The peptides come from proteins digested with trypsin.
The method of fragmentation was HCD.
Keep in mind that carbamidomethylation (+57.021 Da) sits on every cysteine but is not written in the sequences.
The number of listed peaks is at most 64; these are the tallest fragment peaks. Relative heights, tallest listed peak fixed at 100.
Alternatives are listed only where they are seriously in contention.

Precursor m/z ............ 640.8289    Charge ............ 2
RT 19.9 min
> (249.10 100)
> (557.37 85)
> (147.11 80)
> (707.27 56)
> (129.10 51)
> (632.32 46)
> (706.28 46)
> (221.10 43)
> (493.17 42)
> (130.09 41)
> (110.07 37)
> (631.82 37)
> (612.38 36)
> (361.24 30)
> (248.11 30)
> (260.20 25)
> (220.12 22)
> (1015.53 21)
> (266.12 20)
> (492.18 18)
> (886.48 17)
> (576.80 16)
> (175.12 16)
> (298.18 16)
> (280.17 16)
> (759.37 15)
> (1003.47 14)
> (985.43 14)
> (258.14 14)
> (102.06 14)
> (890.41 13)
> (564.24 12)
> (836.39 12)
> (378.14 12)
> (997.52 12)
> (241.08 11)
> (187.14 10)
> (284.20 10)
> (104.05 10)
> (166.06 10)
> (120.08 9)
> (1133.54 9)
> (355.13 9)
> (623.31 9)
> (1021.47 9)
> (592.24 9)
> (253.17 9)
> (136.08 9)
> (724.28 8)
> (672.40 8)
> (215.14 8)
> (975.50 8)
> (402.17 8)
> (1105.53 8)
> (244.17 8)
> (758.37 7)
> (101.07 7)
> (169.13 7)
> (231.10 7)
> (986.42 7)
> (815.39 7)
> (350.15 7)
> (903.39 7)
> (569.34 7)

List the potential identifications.
QHEDVDPVTIK
Chance of being right: 99%
Other possibilities: n/a

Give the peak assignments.
249.10  b2-NH3
557.37  y5
147.11  y1
707.27  b6-NH3
129.10  y1-H2O
632.32  precursor-NH3^2+
706.28  b6-H2O
493.17  b4-NH3
130.09  y1-NH3
110.07  immonium H
631.82  precursor-H2O^2+
361.24  y3
248.11  b2-H2O
260.20  y2
1015.53  y9
266.12  b2
492.18  b4-H2O
886.48  y8
576.80  y10^2+
298.18  internal PVT
280.17  internal PVT-H2O
102.06  immonium E
378.14  b3-NH3
997.52  y9-H2O
187.14  internal TI-CO
1021.47  b9
592.24  b5-NH3
724.28  b6
672.40  y6
215.14  internal TI
402.17  b7-H2O^2+
101.07  a1
903.39  b8-NH3

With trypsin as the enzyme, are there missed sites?
No, none.